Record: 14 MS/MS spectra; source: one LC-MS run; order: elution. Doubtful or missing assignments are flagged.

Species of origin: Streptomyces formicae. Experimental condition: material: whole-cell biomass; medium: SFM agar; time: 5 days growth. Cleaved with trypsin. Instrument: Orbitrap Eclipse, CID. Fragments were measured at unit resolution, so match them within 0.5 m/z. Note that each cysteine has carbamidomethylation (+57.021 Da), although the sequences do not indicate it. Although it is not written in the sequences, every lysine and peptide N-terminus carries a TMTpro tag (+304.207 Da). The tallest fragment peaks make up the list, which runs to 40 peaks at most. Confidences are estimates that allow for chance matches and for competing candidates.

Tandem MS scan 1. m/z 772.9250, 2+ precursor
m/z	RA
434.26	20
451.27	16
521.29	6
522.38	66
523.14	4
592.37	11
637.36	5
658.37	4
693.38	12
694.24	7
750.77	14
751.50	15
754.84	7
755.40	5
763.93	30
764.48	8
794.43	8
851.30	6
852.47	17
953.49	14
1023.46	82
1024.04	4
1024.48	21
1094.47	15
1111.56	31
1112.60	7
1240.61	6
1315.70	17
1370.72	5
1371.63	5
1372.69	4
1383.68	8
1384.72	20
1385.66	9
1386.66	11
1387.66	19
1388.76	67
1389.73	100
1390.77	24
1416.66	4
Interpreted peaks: y1 at 451.27, y2 at 522.38, y3 at 637.36, y5 at 751.50, y6 at 852.47, y7 at 953.49, y9 at 1111.56, b1 at 434.26, b2 at 521.29, b3 at 592.37, b4 at 693.38, b5 at 794.43, b6 at 851.30, b8 at 1023.46, b9 at 1094.47, precursor-18^2+ at 763.93, y9 isotope at 1112.60
Best hit: ESATTGGDAK
Assignment confidence: confident

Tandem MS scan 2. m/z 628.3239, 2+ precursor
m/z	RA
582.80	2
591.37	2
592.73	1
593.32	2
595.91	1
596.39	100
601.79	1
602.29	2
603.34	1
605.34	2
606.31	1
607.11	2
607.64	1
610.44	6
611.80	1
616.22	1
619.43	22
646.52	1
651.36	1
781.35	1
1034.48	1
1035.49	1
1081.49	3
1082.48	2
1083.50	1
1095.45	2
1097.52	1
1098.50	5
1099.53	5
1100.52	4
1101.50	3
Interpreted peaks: b8 at 1081.49, precursor-18^2+ at 619.43, b8 isotope at 1082.48
Best hit: AAGM[Oxidation]PGFER
Assignment confidence: probable

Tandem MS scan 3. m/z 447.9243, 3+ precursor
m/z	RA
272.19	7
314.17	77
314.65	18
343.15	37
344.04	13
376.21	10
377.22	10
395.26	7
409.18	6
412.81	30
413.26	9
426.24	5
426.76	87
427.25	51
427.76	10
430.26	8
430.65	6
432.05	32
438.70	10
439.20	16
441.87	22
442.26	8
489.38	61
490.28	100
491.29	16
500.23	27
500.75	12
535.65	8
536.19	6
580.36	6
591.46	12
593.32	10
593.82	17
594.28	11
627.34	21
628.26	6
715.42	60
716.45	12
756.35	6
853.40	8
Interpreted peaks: y2 at 272.19, y3 at 343.15, y4 at 490.28, y5 at 627.34, y5^2+ at 314.17, y6 at 756.35, y7 at 853.40, b1 at 376.21, b2 at 489.38, b4 at 715.42, b5^2+ at 426.76, b6^2+ at 500.23, b7^2+ at 535.65, precursor-18^3+ at 441.87, y4 isotope at 491.29, y5 isotope at 628.26, b4 isotope at 716.45
Best hit: ALPEHFAPR
Assignment confidence: confident

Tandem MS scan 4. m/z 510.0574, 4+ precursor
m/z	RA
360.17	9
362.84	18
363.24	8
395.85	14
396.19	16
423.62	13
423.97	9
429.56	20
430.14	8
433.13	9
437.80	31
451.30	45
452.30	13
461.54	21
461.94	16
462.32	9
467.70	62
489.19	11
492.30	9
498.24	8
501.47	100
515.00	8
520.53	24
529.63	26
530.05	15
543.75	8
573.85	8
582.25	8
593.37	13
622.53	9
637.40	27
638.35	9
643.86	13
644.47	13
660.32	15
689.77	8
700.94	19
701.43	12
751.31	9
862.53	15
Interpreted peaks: y1 at 451.30, y2 at 637.40, y3 at 751.31, y7^2+ at 582.25, b2^2+ at 437.80, b4^2+ at 543.75, b5^2+ at 593.37, b6^2+ at 643.86, b7^2+ at 700.94, y1 isotope at 452.30, y2 isotope at 638.35
Best hit: KHPDVTNWK
Assignment confidence: confident

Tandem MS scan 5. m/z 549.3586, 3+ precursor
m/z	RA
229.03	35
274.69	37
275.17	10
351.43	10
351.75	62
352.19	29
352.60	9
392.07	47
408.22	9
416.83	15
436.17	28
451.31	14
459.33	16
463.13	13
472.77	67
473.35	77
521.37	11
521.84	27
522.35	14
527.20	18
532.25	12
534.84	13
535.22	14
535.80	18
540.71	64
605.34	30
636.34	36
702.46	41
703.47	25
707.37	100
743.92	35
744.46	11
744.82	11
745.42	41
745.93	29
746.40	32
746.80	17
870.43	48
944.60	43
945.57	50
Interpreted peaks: y1 at 451.31, y2^2+ at 274.69, y3 at 605.34, y4 at 702.46, y4^2+ at 351.75, y5^2+ at 408.22, b6 at 944.60, b6^2+ at 472.77, b7^2+ at 521.84, y8-18^2+ at 534.84, a2 at 532.25
Best hit: RVVTAIPGPK
Assignment confidence: confident

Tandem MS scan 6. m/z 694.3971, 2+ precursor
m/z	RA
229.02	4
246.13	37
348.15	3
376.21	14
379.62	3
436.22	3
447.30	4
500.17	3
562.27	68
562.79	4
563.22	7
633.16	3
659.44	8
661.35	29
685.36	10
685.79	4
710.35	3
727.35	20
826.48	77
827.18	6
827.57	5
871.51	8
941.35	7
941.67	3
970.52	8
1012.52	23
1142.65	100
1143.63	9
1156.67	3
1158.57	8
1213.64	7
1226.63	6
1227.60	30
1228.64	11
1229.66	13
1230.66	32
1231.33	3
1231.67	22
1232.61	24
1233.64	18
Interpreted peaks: y2 at 246.13, y7 at 727.35, y8 at 826.48, y9 at 941.35, y10 at 1012.52, b1 at 376.21, b2 at 447.30, b3 at 562.27, b4 at 661.35, b6 at 871.51, b7 at 970.52, b9 at 1142.65, b10 at 1213.64, y2-17 at 229.02, y5-17 at 500.17, y7-17 at 710.35, a1 at 348.15, precursor-18^2+ at 685.36, b9 isotope at 1143.63
Best hit: AADVPIVGDAR
Assignment confidence: confident

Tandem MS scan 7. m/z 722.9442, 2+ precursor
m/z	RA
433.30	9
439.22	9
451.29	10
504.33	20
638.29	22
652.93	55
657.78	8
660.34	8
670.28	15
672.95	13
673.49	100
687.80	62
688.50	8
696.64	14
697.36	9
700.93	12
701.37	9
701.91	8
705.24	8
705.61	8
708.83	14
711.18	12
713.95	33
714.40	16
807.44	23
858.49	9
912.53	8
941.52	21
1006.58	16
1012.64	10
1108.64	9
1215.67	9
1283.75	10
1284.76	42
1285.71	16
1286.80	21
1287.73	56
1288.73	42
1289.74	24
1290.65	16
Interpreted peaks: y9 at 941.52, y10 at 1012.64, b2 at 433.30, b3 at 504.33, b7 at 912.53, precursor-18^2+ at 713.95
Best hit: GAAPIVVVGTTR
Assignment confidence: probable

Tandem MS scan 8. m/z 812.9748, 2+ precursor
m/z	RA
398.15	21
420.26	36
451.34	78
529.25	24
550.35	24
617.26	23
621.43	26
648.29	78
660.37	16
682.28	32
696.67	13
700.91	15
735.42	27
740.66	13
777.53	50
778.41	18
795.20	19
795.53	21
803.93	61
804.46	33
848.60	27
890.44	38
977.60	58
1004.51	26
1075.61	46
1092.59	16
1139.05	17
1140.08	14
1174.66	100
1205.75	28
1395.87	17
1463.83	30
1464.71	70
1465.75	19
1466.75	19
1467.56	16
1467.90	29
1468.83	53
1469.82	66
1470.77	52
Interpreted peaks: y1 at 451.34, y2 at 550.35, y3 at 621.43, y4 at 735.42, y5 at 848.60, y6 at 977.60, y7 at 1092.59, y8 at 1205.75, b1 at 420.26, b3 at 648.29, b4 at 777.53, b5 at 890.44, b6 at 1004.51, b7 at 1075.61, b8 at 1174.66, precursor-18^2+ at 803.93, b4 isotope at 778.41
Best hit: DLDELNAVK
Assignment confidence: confident

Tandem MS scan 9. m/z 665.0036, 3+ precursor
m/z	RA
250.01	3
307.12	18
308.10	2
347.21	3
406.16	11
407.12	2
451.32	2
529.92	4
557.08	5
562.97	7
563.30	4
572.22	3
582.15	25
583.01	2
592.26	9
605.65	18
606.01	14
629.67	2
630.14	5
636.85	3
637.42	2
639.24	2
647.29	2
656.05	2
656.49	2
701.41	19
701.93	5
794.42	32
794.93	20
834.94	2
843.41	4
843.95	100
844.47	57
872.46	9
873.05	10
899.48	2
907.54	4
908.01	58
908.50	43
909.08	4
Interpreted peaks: y2 at 250.01, y3 at 307.12, y4 at 406.16, y5 at 592.26, b6^2+ at 636.85, b7^2+ at 701.41, b8^2+ at 794.42, b9^2+ at 843.95, b10^2+ at 872.46, b11^2+ at 908.01, b9-18^2+ at 834.94, y4 isotope at 407.12
Best hit: FSDGKEEWVGAC
Assignment confidence: confident

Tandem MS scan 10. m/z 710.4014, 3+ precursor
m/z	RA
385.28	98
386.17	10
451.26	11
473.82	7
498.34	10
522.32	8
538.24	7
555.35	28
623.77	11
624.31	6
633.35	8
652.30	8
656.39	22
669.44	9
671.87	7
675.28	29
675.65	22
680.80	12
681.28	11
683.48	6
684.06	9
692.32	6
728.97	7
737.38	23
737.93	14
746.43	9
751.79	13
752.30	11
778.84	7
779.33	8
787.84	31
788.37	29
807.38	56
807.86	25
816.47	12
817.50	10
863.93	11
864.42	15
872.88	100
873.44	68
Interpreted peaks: y3 at 385.28, y4 at 498.34, y5 at 555.35, y6 at 656.39, y14^2+ at 692.32, b4 at 633.35, b5 at 746.43, b7^2+ at 473.82, b10^2+ at 623.77, b11^2+ at 652.30, b12^2+ at 680.80, b13^2+ at 737.38, b14^2+ at 787.84, b15^2+ at 816.47, b16^2+ at 872.88, y14-18^2+ at 683.48, b12-18^2+ at 671.87, b14-18^2+ at 778.84, b15-18^2+ at 807.38, b16-18^2+ at 863.93, y3 isotope at 386.17
Best hit: ASAVLAEENGGGLTGLPLR
Assignment confidence: probable

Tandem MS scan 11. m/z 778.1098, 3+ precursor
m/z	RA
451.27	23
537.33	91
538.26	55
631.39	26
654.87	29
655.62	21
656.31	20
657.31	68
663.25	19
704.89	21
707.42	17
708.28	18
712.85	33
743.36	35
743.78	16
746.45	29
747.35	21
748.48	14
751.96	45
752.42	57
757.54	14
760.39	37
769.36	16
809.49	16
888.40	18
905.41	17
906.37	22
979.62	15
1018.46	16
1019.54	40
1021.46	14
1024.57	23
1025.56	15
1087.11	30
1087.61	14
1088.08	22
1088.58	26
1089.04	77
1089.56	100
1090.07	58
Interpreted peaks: y1 at 451.27, y9^2+ at 654.87, y10^2+ at 712.85, b7 at 1024.57, b4-18 at 707.42, b7 isotope at 1025.56
Best hit: AGEYLADVLRPATGYK
Assignment confidence: possible

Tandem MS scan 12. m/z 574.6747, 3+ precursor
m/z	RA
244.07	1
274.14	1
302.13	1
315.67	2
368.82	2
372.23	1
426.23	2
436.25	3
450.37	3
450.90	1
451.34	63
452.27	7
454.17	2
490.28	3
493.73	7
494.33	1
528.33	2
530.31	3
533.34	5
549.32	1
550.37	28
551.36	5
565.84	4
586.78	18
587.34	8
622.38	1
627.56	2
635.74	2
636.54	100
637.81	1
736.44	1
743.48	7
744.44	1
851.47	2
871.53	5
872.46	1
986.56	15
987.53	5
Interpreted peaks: y1 at 451.34, y2 at 550.37, y4 at 851.47, y5^2+ at 490.28, b2 at 533.34, b4 at 743.48, b5 at 871.53, b5^2+ at 436.25, b6 at 986.56, b6^2+ at 493.73, b7^2+ at 586.78, b8^2+ at 636.54, y1 isotope at 452.27, y2 isotope at 551.36, b4 isotope at 744.44, b5 isotope at 872.46, b6 isotope at 987.53
Best hit: DLPIQDWVK
Assignment confidence: confident

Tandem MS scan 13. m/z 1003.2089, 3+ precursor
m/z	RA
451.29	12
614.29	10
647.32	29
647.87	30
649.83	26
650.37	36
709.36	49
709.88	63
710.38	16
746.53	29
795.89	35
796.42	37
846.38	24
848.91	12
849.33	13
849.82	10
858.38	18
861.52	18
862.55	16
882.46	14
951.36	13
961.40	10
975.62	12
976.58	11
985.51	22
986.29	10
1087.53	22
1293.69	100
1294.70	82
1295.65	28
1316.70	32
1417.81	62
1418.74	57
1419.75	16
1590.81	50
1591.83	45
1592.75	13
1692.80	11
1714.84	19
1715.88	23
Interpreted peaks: y1 at 451.29, y4 at 746.53, y5 at 861.52, y9 at 1293.69, y9^2+ at 647.32, y12 at 1590.81, y12^2+ at 796.42, y13^2+ at 846.38, y14^2+ at 882.46, y16^2+ at 961.40, b7 at 1087.53, b11 at 1417.81, b11^2+ at 709.88, b14 at 1714.84, b14^2+ at 858.38, b14-18^2+ at 848.91, b10 or y22^2+ at 1316.70, y9 isotope at 1294.70, b11 isotope at 1418.74, y12 isotope at 1591.83, b14 isotope at 1715.88
Best hit: APEVCLLGTATPAEPGMFDPVVK
Assignment confidence: probable

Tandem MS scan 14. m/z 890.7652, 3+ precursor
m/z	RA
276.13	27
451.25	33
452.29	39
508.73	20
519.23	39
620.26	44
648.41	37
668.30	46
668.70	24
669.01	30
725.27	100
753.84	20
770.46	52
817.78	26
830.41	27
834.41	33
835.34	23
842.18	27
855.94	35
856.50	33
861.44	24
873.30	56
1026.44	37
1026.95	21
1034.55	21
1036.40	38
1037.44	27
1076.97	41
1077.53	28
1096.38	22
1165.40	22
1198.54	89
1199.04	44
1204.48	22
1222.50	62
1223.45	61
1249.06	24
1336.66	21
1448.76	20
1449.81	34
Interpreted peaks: y2 at 276.13, y4 at 519.23, y5 at 620.26, y8 at 1036.40, y9 at 1165.40, y10 at 1222.50, y11^2+ at 668.30, b1 at 452.29, b3 at 648.41, b4 at 834.41, b6 at 1034.55, b10 at 1448.76, b10^2+ at 725.27, b11^2+ at 753.84, b12^2+ at 817.78, b15^2+ at 1026.44, b16^2+ at 1076.97, b18^2+ at 1198.54, b19^2+ at 1249.06, y10-18 at 1204.48, b4 isotope at 835.34, y8 isotope at 1037.44
Best hit: FPVWSIEDGLGEDDWTGWTR
Assignment confidence: confident